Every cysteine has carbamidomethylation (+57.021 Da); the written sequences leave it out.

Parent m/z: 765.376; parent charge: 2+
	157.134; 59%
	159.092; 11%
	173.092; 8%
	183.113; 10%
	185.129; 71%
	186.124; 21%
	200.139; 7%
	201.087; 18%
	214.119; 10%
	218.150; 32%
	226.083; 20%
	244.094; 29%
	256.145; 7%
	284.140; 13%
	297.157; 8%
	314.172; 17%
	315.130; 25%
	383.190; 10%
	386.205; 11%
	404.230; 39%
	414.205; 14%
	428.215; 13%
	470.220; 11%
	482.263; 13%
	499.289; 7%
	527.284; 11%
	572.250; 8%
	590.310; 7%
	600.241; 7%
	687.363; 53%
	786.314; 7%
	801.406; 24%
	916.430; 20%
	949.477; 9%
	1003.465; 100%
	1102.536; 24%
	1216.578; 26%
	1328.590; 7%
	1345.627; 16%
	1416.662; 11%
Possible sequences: {"IAENVSDNPWWAK": "99%"}
Molecular formula: C70H100N18O21
Theoretical neutral mass: 1528.7310 Da
Bonds covered: 11 of 12
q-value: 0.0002
Order taken from the database: A12-K13
Fragment ions:
	157.134; 59% a2
	159.092; 11% immonium W
	173.092; 8% AE-CO internal
	183.113; 10% n/a
	185.129; 71% b2
	186.124; 21% NV-CO internal
	200.139; 7% y2-H2O
	201.087; 18% AE internal
	214.119; 10% NV internal
	218.150; 32% y2
	226.083; 20% EN-H2O internal
	244.094; 29% EN internal
	256.145; 7% PW-CO internal
	284.140; 13% PW internal
	297.157; 8% n/a
	314.172; 17% b3
	315.130; 25% AEN internal
	383.190; 10% n/a
	386.205; 11% n/a
	404.230; 39% y3
	414.205; 14% n/a
	428.215; 13% b4
	470.220; 11% PWW internal
	482.263; 13% n/a
	499.289; 7% a5
	527.284; 11% b5
	572.250; 8% n/a
	590.310; 7% y4
	600.241; 7% n/a
	687.363; 53% y5
	786.314; 7% n/a
	801.406; 24% y6
	916.430; 20% y7
	949.477; 9% n/a
	1003.465; 100% y8
	1102.536; 24% y9
	1216.578; 26% y10
	1328.590; 7% y11-NH3
	1345.627; 16% y11
	1416.662; 11% y12

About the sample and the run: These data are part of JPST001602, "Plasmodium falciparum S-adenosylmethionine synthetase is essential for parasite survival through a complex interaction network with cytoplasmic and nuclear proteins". Sample conditions: organism: Plasmodium falciparum; strain: NF54; extract: streptavidin pull-down of biotinylated proteins; method: nanoLC-MS/MS Orbitrap Exploris 480 DDA positive mode. Enzyme used for proteolysis: trypsin. The technique used to fragment the peptides was HCD.